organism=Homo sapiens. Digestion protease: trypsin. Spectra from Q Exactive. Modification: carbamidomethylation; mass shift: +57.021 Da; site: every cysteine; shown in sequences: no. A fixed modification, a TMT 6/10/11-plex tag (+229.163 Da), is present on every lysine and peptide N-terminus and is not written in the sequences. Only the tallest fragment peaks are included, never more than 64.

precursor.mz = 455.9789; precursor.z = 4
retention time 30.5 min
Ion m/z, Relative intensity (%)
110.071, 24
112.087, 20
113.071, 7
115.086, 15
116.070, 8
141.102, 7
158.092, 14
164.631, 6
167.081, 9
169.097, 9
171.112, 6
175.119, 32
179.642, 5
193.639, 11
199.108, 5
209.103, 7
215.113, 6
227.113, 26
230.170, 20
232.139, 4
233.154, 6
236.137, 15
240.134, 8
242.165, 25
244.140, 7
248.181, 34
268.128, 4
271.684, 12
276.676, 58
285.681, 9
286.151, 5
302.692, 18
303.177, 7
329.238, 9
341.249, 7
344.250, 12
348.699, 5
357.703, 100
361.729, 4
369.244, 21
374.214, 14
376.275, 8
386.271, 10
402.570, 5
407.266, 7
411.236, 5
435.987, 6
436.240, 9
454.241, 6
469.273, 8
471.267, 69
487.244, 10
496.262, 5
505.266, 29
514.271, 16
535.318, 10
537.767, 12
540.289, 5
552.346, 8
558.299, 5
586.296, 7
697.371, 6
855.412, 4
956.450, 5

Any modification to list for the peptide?
Yes, it has phosphorylation on S3.

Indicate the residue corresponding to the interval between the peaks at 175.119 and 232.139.
Subtraction gives 57.020, which matches the residue mass of glycine (G) (57.021).

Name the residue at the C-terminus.
Arginine, symbol R.

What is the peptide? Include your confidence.
RPS(ph)PTSGDSRPAAGR
Match confidence: secure

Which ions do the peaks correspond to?
R-NH3 immonium: 112.09
internal PA-CO: 141.10
y1-NH3: 158.09
internal PA: 169.10
internal PT-CO: 171.11
y1: 175.12
b1++: 193.64
internal PT: 199.11
y2-NH3: 215.11
intact tag: 230.17
y2: 232.14
y5++: 236.14
internal PAA: 240.13
b2++: 242.17
internal SR: 244.14
b3-H3PO4++: 276.68
y3-NH3: 286.15
y3: 303.18
y7-H2O++: 348.70
y7++: 357.70
y4: 374.21
b1: 386.27
y5-NH3: 454.24
y5: 471.27
y10++: 487.24
b8-H3PO4++: 505.27
y11++: 537.77
b3-H3PO4: 552.35
y12++: 586.30
y7-NH3: 697.37
y10-NH3: 956.45

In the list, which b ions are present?
b1 and b2.